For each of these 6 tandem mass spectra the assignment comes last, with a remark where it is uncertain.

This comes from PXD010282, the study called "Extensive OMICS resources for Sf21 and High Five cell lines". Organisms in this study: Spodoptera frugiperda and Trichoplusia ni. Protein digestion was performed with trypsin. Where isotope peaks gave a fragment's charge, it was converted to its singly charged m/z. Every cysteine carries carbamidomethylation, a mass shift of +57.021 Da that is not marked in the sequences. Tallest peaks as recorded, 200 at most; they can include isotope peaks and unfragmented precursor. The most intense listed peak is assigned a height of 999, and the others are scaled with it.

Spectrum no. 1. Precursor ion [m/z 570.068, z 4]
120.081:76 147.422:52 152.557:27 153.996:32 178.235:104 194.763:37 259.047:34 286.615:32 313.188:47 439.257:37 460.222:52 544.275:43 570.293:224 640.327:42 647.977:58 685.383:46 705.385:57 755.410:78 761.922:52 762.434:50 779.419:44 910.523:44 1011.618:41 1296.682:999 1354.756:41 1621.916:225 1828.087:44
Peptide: IAQM(ox)PVVLIPIHFDRDAAVR
P(correct): 90%
Calculated mass: 2276.2463 Da
Bond coverage: 6 of 19
Protein match: GMP synthase (glutamine-hydrolyzing) (LOC113499351, A0A7E5W4L0)
Protein positions: 618-637
Order not fixed by the main ion series: I1-Q3, P5-V6, P10-R20
Identified fragments: 1296.682 = y11, 1621.916 = y14, 755.410 = b7, 120.081 = imm F, 705.385 = y12 2+, 460.222 = b4, 761.922 = y13 2+, 313.188 = b3, 640.327 = y11-NH3 2+

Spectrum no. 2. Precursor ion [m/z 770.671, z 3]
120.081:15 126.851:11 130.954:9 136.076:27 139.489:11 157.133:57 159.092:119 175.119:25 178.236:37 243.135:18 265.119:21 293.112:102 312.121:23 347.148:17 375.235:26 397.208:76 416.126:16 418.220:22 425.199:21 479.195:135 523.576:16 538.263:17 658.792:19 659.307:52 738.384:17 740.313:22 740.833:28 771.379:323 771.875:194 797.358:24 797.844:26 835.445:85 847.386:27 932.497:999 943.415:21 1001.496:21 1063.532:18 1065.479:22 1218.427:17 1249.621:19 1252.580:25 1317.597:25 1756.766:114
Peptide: (pyro)-QEAIEYNYGGHDEDM(ox)ALTVR
P(correct): 90%
Calculated mass: 2308.9906 Da
Bond coverage: 8 of 19
Protein match: Ubiquitin carboxyl-terminal hydrolase 7 (LOC113492018, A0A7E5V9X9)
Protein positions: 507-526
Order not fixed by the main ion series: Q1-A3, N7-Y8, G9-H11, D12-L17, T18-V19
Identified fragments: 1756.766 = y15, 397.208 = a4, 136.076 = imm Y, 375.235 = y3, 175.119 = y1, 797.358 = y14 2+, 312.121 = b3, 1065.479 = y9, 1001.496 = y9-CH4SO, 425.199 = b4, 943.415 = y16 2+, 658.792 = y12 2+

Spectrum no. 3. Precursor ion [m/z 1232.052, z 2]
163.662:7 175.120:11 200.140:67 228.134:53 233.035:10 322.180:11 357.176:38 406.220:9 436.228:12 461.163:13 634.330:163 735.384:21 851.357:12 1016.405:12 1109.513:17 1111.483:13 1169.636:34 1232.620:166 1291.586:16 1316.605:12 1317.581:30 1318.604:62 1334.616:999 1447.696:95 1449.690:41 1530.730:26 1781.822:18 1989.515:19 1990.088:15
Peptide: NIEFDSYM(ox)IPQNEMTPTNFR
P(correct): 90%
Calculated mass: 2462.0882 Da
Bond coverage: 9 of 19
Order not fixed by the main ion series: N1-I2, F4-M8, P10-Q11, N12-M14, P16-T17, N18-F19
Identified fragments: 1334.616 = y11, 634.330 = y5, 1447.696 = y12, 200.140 = a2, 228.134 = b2, 357.176 = b3, 1317.581 = y11-NH3, 1530.730 = y13-CH4SO, 735.384 = y6, 1109.513 = y9, 1111.483 = b9-H2O, 1016.405 = b8, 1316.605 = y11-H2O, 851.357 = b7-H2O, 436.228 = y3, 175.120 = y1

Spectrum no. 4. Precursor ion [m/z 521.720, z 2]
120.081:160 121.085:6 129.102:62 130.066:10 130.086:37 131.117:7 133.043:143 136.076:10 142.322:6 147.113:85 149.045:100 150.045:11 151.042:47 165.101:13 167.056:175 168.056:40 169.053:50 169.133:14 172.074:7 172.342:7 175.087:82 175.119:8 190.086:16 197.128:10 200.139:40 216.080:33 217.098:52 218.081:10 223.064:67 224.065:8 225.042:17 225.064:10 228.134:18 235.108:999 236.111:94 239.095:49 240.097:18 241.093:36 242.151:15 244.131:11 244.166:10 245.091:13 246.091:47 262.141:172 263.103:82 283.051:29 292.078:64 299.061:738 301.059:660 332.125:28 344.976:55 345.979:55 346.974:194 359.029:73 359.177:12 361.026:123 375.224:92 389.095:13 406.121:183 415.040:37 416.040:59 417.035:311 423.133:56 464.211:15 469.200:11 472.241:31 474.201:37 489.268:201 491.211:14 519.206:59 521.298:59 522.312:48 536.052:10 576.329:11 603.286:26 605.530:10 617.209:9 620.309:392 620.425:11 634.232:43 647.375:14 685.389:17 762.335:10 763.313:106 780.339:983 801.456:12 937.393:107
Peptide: DFCMNLDK
P(correct): 99%
Calculated mass: 1041.4260 Da
Bond coverage: 7 of 7
Order not fixed by the main ion series: none
Identified fragments: 235.108 = a2, 780.339 = y6, 620.309 = y5, 489.268 = y4, 406.121 = int(CMN), 262.141 = y2, 120.081 = imm F, 133.043 = imm C(cam), 763.313 = y6-NH3, 236.111 = a2 13C, 375.224 = y3, 147.113 = y1, 263.103 = b2, 292.078 = int(CM), 129.102 = y1-H2O, 519.206 = int(CMNL), 423.133 = b3, 246.091 = int(MN), 200.139 = int(NL-CO), 130.086 = y1-NH3, 474.201 = int(MNLD), 472.241 = y4-NH3, 603.286 = y5-NH3, 228.134 = int(NL), 464.211 = y7 2+, 245.091 = b2-H2O, 359.177 = int(MNL), 244.131 = y2-H2O, 762.335 = y6-H2O, 121.085 = imm F 13C

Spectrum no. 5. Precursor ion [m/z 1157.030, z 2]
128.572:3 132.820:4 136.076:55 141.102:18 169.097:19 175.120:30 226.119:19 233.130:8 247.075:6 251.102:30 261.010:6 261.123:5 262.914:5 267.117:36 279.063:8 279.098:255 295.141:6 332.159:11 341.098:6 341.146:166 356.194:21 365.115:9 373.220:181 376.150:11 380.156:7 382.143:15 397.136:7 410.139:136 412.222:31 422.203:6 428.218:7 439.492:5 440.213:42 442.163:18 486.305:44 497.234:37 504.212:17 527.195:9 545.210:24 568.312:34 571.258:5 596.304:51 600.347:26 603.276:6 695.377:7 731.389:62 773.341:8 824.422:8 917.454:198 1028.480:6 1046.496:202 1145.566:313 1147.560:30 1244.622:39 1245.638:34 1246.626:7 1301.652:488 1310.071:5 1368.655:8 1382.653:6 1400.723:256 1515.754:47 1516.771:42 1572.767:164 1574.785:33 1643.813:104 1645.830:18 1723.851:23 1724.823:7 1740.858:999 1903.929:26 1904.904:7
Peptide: YDMYPAGDVGVVEGEMNIPTR
P(correct): 99%
Calculated mass: 2312.0453 Da
Bond coverage: 17 of 20
Order not fixed by the main ion series: Y1-D2, G14-E15, P19-T20
Identified fragments: 1740.858 = y17, 1301.652 = y12, 1145.566 = y10, 1400.723 = y13, 279.098 = b2, 1046.496 = y9, 917.454 = y8, 373.220 = y3, 341.146 = int(PAGD), 1572.767 = y15, 410.139 = b3, 1643.813 = y16, 731.389 = y6, 136.076 = imm Y, 1515.754 = y14, 486.305 = y4, 440.213 = int(PAGDV), 1244.622 = y11, 497.234 = int(PAGDVG), 251.102 = a2, 175.120 = y1, 600.347 = y5, 1903.929 = y18, 1723.851 = y17-NH3, 356.194 = y3-NH3, 226.119 = int(PAG), 169.097 = int(PA), 141.102 = int(PA-CO), 382.143 = a3, 332.159 = int(YPA), 233.130 = int(YP-CO), 247.075 = int(DM), 1028.480 = y9-H2O, 261.123 = int(YP)

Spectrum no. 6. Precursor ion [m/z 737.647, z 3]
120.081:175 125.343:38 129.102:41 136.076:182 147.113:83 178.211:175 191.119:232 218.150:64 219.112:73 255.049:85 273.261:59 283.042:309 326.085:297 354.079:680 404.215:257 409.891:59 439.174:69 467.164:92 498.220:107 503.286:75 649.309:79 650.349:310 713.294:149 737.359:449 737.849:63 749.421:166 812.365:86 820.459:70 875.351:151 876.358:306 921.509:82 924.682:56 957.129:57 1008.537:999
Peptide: AFEPDGLDDFDIYSNM(ox)SMK
P(correct): 35%
Lower-ranked matches: AFEPDGLDDFDIYSNMSM(ox)K, 25%; something unlisted, 40%
Same sequence; the site is what is uncertain.
Identified fragments (top candidate): 876.358 = y7, 191.119 = a2, 136.076 = imm Y, 120.081 = imm F, 875.351 = y15-NH3 2+, 713.294 = y6, 498.220 = int(PDGLD), 812.365 = y7-CH4SO, 147.113 = y1, 219.112 = b2, 129.102 = y1-H2O